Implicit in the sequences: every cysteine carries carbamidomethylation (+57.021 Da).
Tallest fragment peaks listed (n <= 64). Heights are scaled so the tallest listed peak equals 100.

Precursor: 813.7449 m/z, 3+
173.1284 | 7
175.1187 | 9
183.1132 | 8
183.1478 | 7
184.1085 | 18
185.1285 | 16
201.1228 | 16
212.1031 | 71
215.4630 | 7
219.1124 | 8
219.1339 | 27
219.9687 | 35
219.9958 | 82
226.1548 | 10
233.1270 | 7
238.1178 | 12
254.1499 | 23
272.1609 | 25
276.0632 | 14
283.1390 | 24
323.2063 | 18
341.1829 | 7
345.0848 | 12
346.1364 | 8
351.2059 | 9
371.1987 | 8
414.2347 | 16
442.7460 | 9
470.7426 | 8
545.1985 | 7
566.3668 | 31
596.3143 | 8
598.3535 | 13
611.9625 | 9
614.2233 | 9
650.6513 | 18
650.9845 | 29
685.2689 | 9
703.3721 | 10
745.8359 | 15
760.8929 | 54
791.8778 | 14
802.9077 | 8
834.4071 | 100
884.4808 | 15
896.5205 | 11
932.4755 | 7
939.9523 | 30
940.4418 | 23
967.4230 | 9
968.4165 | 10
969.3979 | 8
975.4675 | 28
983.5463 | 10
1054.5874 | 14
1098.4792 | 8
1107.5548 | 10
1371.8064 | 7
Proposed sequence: KVADALTNAVAHVDDM(ox)PNALSALS
Conf.: 0.90
Calculated mass: 2438.2111 Da; Share of listed intensity explained: 37%; Cleavages seen: 11 of 23; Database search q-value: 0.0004; Precursor neutral mass: 2438.213 Da; Termini: one end was not made by the enzyme; Stretches of unproven order: K1-D4, A5-L6, T7-A9, H12-D14, P17-N18, L20-A22, L23-S24
Interpreted peaks: y(2)-H2O = 201.12, y(2) = 219.13, y(3)-H2O = 272.16, internal PNA = 283.14, b(4) = 414.23, b(9)++ = 442.75, b(6) = 598.35, b(14)++ = 703.37, b(15)++ = 760.89, b(16)++ = 834.41, b(9) = 884.48, b(18)++ = 939.95, b(19)++ = 975.47, b(10) = 983.55, b(11) = 1054.59

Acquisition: Proteolysis was carried out with trypsin. The peptide ions were fragmented by HCD; the mass spectrometer was Q Exactive HF.